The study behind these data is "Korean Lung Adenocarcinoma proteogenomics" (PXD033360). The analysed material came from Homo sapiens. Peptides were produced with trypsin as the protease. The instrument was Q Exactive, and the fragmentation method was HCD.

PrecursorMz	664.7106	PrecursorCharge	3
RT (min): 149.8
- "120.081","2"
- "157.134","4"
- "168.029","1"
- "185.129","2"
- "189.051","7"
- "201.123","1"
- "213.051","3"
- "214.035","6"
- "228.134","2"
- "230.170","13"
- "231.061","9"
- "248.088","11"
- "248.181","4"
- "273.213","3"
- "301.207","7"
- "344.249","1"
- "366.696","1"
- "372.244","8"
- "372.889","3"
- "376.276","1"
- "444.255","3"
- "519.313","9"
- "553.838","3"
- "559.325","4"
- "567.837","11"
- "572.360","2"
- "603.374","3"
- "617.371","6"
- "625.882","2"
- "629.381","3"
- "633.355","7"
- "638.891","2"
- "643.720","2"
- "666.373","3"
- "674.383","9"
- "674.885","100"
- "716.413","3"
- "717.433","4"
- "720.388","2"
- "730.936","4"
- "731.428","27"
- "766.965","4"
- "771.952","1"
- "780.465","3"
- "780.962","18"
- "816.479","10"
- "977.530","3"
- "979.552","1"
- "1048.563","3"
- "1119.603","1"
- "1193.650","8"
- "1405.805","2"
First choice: [TMT6plex]-AAFNSGK[TMT6plex]VDIVAIND
Confidence: confident
PTMs: a TMT 6/10/11-plex tag on the N-terminus and a TMT 6/10/11-plex tag on K7 | Mass error: +0.3 ppm | Intensity explained: 75% | Bond coverage: 12 of 14 | Species: Homo sapiens | Precursor neutral mass: 1991.110 Da | Termini: one end was not made by the enzyme
Fragment assignments: b9^2 674.885; b10^2 731.428; b11^2 780.962; tag ion 230.170; y2 248.088; b7^2 567.837; b12^2 816.479; b3 519.313; y2-NH3 231.061; b2 372.244; b1 301.207; b4 633.355; b8^2 617.371; b7-NH3^2 559.325; int. AI-CO 157.134; int. GK[TMT6plex]VD 629.381; b9-NH3^2 666.373; a1 273.213; int. IN 228.134; Imm-F 120.081; int. AI 185.129; b5 720.388; int. K[TMT6plex]VD 572.360; a2 344.249; b11-H2O^2 771.952